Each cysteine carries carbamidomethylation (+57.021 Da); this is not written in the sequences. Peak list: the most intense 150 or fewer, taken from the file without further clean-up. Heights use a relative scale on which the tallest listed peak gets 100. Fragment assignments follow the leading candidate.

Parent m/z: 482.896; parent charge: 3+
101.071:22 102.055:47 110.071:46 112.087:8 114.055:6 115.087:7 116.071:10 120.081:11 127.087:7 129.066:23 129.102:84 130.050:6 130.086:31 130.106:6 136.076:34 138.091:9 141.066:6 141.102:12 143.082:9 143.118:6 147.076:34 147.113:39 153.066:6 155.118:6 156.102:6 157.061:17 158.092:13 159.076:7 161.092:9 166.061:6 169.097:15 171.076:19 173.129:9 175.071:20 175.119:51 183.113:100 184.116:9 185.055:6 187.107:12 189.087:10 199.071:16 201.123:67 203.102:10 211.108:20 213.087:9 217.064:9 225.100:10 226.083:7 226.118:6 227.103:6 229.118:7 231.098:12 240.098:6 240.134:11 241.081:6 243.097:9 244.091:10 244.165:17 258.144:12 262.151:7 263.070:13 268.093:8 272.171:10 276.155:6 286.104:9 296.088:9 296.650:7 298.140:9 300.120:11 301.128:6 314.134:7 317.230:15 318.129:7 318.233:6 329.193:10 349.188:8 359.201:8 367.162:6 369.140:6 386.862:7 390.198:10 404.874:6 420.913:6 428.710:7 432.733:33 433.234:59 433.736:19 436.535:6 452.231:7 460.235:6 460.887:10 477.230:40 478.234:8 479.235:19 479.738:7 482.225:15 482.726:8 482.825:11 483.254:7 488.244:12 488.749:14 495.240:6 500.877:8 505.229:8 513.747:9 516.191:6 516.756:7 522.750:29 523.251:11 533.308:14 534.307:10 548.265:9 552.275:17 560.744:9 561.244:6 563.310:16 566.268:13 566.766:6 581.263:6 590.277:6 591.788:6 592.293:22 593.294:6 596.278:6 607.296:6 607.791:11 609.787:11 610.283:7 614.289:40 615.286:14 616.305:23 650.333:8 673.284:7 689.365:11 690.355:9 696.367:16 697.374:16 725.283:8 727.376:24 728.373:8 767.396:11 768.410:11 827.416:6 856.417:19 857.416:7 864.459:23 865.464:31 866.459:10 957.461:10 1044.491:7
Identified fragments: 102.055: a1; 110.071: imm H; 129.102: y1-H2O; 130.086: y1-NH3; 130.106: y1-H2O M+1; 147.113: y1; 201.123: a2; 211.108: b2-H2O; 229.118: b2; 258.144: y2-H2O; 276.155: y2; 298.140: b3-H2O; 300.120: STE-H2O internal; 318.129: STE internal; 390.198: y3; 428.710: y7++; 477.230: y4; 478.234: y4 M+1; 479.235: y8++; 479.738: y8++ M+1; 513.747: y9-H2O++; 522.750: y9++; 523.251: y9++ M+1; 566.268: y10++; 566.766: y10++ M+1; 596.278: y5-H2O; 609.787: y11++; 614.289: y5; 727.376: y6; 728.373: y6 M+1; 856.417: y7; 857.416: y7 M+1; 957.461: y8; 1044.491: y9
Interpretation: EVSSSTELHSNEK (very high, 99%)
Organism: Homo sapiens

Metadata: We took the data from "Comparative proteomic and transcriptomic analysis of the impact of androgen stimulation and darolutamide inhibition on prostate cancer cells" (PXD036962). Organism of origin: Homo sapiens. Digestion was done with trypsin. Precursors were fragmented using HCD; instrument: Q Exactive Plus.